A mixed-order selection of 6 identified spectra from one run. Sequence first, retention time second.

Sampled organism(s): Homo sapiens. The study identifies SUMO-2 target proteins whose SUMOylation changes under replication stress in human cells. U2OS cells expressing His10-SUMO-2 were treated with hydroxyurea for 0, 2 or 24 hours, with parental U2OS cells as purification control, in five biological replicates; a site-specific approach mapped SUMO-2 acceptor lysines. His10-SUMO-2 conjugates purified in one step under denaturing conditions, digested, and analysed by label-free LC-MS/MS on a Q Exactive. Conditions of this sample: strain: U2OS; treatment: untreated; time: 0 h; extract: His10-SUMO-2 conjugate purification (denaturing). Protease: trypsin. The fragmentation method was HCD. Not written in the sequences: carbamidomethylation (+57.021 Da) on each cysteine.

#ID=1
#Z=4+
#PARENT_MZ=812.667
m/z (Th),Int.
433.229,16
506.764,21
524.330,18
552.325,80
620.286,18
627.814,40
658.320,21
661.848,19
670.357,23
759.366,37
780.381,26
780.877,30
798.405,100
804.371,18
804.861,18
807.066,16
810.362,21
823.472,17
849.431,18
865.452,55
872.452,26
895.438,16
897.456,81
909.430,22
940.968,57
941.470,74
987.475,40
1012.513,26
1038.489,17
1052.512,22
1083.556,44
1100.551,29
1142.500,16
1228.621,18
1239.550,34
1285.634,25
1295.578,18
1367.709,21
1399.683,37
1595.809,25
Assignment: PQRAVPSEFANGLSPTPVNGGALDLTSSHAEK
ID confidence: very strong
Other possibilities: -
Assignments:
- b8++, 433.23
- b9++, 506.76
- a5+, 524.33
- b5+, 552.33
- b12++, 627.81
- y6+, 658.32
- y7+, 759.37
- y16++, 798.41
- b8+, 865.45
- y8+, 872.45
- y18++, 897.46
- y19++, 940.97
- y19++ isotope, 941.47
- y9+, 987.48
- b9+, 1012.51
- b10+, 1083.56
- y10+, 1100.55
- y12+, 1228.62
- y13+, 1285.63
- b13+, 1367.71
- y14+, 1399.68
- y16+, 1595.81
tR = 61.2 min

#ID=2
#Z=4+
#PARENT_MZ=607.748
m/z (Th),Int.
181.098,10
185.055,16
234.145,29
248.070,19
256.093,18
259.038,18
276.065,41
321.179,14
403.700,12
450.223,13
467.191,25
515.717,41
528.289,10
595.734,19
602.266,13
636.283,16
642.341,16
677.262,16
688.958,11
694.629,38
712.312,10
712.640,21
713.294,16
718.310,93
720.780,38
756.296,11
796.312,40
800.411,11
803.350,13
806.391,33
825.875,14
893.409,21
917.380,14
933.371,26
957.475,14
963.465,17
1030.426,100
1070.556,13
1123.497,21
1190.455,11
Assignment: DCASRVNNASYCPHCGEESSK
ID confidence: very strong
Other possibilities: -
Assignments:
- y2+, 234.15
- a2+, 248.07
- b2+, 276.07
- y3+, 321.18
- y4+, 450.22
- y8++, 467.19
- y9++, 515.72
- y10++, 595.73
- y6+, 636.28
- y11++, 677.26
- y18+++, 694.63
- y19+++, 718.31
- y12++, 720.78
- y13++, 756.30
- y7+, 796.31
- b7+, 803.35
- b8+, 917.38
- y8+, 933.37
- y9+, 1030.43
- y10+, 1190.46
tR = 24.3 min

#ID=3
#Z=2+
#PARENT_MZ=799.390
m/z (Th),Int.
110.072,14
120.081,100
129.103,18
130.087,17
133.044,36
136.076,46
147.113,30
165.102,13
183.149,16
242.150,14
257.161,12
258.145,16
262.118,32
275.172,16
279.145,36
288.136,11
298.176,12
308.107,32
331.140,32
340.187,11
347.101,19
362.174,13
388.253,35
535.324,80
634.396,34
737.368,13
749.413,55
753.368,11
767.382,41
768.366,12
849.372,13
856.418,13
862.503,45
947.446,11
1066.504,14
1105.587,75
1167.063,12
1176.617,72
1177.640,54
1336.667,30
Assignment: (carb)-AFCADQLDVFLQK
ID confidence: very strong
Other possibilities: -
Assignments:
- imm. F, 120.08
- y1-H2O+, 129.10
- y1-NH3+, 130.09
- imm. C(cam), 133.04
- y1+, 147.11
- internal QL, 242.15
- y2-H2O+, 257.16
- y2-NH3+, 258.15
- b2+, 262.12
- y2+, 275.17
- internal FC, 308.11
- internal CAD, 347.10
- y3+, 388.25
- y4+, 535.32
- y5+, 634.40
- y6+, 749.41
- b7+, 849.37
- y7+, 862.50
- y9+, 1105.59
- y10+, 1176.62
- y11+, 1336.67
tR = 91.1 min

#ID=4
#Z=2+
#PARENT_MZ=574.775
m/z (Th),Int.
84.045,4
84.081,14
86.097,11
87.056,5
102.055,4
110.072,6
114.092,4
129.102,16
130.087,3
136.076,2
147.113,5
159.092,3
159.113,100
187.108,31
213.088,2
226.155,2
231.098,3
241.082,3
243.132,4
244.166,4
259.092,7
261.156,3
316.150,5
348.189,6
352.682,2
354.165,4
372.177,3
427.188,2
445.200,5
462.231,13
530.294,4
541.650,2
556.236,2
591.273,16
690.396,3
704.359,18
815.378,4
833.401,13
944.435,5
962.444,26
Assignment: SVEELENSNK
ID confidence: very strong
Other possibilities: -
Assignments:
- imm. E-H2O, 84.05
- imm. K-NH3, 84.08
- imm. L/I, 86.10
- imm. N, 87.06
- imm. E, 102.06
- y1-H2O+, 129.10
- y1-NH3+, 130.09
- y1+, 147.11
- a2+, 159.11
- b2+, 187.11
- internal EE-CO, 231.10
- internal EE-H2O, 241.08
- internal EL, 243.13
- internal EE, 259.09
- y2+, 261.16
- b3+, 316.15
- y3+, 348.19
- y6++, 352.68
- internal EEL-H2O, 354.17
- internal EEL, 372.18
- y4+, 462.23
- y5+, 591.27
- y6+, 704.36
- y7+, 833.40
- y8-H2O+, 944.44
- y8+, 962.44
tR = 23.5 min

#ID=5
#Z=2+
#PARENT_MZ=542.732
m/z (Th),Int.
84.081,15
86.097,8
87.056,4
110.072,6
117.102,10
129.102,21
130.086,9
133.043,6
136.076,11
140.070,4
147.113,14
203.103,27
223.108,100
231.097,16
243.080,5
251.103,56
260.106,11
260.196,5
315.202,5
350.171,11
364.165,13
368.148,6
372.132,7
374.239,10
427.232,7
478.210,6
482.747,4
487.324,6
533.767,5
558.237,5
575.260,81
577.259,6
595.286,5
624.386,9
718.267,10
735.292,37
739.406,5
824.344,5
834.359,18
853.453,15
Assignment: SYVCPNCGK
ID confidence: very strong
Other possibilities: -
Assignments:
- imm. K-NH3, 84.08
- imm. N, 87.06
- y1-H2O+, 129.10
- y1-NH3+, 130.09
- imm. C(cam), 133.04
- imm. Y, 136.08
- y1+, 147.11
- a2+, 223.11
- y4-NH3++, 231.10
- b2+, 251.10
- internal VC, 260.11
- b3+, 350.17
- y3+, 364.17
- y6++, 368.15
- internal CPN, 372.13
- y4+, 478.21
- y5-NH3+, 558.24
- y5+, 575.26
- y6-NH3+, 718.27
- y6+, 735.29
- y7+, 834.36
tR = 20.4 min

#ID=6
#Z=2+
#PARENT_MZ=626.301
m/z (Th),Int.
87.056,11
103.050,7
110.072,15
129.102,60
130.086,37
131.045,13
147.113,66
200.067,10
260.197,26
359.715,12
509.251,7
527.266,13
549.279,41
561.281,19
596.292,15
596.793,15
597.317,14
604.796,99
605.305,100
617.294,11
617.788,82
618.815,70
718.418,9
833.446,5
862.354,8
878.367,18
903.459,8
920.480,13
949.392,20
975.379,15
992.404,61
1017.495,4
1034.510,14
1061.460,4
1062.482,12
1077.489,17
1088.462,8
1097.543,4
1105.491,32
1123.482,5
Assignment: (carb)-SSNSDRSTNLK
ID confidence: very strong
Other possibilities: -
Assignments:
- imm. N, 87.06
- a1+, 103.05
- y1-H2O+, 129.10
- y1-NH3+, 130.09
- b1+, 131.05
- y1+, 147.11
- b2-H2O+, 200.07
- y2+, 260.20
- y6++, 359.72
- y9-NH3++, 509.25
- y10++, 561.28
- precursor-H2O++, 617.29
- precursor-NH3++, 617.79
- y6+, 718.42
- y7+, 833.45
- b8+, 878.37
- y8-NH3+, 903.46
- y8+, 920.48
- b9-NH3+, 975.38
- b9+, 992.40
- y9-NH3+, 1017.50
- a10+, 1077.49
- b10-NH3+, 1088.46
- b10+, 1105.49
tR = 12.2 min